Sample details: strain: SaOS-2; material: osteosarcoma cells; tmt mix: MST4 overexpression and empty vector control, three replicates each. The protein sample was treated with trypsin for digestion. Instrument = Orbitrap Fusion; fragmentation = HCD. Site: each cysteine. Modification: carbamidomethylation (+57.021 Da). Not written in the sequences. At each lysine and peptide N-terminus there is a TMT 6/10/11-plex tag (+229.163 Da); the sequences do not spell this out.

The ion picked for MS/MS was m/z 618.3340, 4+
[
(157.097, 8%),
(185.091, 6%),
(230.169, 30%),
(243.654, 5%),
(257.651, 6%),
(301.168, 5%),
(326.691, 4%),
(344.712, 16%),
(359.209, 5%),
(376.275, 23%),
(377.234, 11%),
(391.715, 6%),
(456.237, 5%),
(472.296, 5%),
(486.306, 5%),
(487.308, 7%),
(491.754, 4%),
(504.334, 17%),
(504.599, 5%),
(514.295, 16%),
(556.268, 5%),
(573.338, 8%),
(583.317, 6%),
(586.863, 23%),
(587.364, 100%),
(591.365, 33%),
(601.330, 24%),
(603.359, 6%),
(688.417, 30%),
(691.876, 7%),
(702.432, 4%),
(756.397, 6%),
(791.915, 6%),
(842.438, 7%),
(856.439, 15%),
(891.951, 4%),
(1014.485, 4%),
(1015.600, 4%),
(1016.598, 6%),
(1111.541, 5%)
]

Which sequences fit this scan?
FHSPPDKDEAEAPSQK
Conf.: 0.99

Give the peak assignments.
[(376.275, "y1"), (504.334, "y2"), (591.365, "y3"), (688.417, "y4"), (344.712, "y4(2+)"), (377.234, "b1"), (514.295, "b2"), (257.651, "b2(2+)"), (601.330, "b3"), (301.168, "b3(2+)"), (691.876, "b8(2+)"), (756.397, "b9(2+)"), (504.599, "b9(3+)"), (791.915, "b10(2+)"), (856.439, "b11(2+)"), (891.951, "b12(2+)"), (487.308, "y2-NH3"), (583.317, "b3-H2O"), (486.306, "a2"), (573.338, "a3"), (157.097, "internal-SP-CO"), (185.091, "internal-SP"), (230.169, "cleaved tag")]

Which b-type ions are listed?
b1, b2, b3, b8, b9, b10, b11 and b12.

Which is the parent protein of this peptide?
DNA repair protein XRCC1 (XRCC1, P18887), residues 149 to 164.